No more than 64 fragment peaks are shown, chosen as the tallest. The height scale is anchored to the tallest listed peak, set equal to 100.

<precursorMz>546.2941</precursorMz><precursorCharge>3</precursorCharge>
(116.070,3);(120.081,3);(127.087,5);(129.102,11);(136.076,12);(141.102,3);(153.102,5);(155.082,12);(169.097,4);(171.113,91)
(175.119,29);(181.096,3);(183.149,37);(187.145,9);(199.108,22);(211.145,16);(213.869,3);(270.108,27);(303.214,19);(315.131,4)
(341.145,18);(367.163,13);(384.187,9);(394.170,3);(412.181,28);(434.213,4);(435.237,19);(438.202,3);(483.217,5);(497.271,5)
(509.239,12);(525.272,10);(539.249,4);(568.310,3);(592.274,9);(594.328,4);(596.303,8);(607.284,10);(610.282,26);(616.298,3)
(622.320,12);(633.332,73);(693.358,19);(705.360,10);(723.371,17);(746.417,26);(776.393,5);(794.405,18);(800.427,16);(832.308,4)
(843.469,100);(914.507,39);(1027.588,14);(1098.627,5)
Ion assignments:
mz,ion
127.087,internal-PG-CO
141.102,internal-AP-CO
155.082,internal-PG
169.097,internal-AP
171.113,a2
175.119,y1
181.096,b2-H2O
183.149,internal-PL-CO
199.108,b2
211.145,internal-PL
270.108,internal-PGD
303.214,y2
315.131,internal-GDAA
341.145,internal-PGDA
367.163,internal-PPGD
412.181,internal-PGDAA
438.202,internal-PPGDA
509.239,internal-PPGDAA
539.249,b6
592.274,b7-H2O
610.282,b7
633.332,y6
705.360,b8-H2O
723.371,b8
746.417,y7
776.393,b9-H2O
794.405,b9
843.469,y8
914.507,y9
1027.588,y10
1098.627,y11
Best candidate: TPPGDAAIAPLSGGEKR
Probability: 0.99
Modifications: none; Error: +1.5 ppm; Matched intensity: 79%; Backbone bonds with an ion: 9 of 16; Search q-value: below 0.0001; Source protein: Energy-dependent translational throttle protein EttA (ettA, A0ACD4B1E5); Protein positions: 151-167; Neutral mass: 1635.860 Da; Residues whose order the peaks leave open: T1-P2, P3-A6, S12-E15

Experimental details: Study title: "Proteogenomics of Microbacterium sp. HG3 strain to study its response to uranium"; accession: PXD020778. The sample analysed here came from Microbacterium sp. Digestion enzyme: trypsin. Instrument: Q Exactive HF.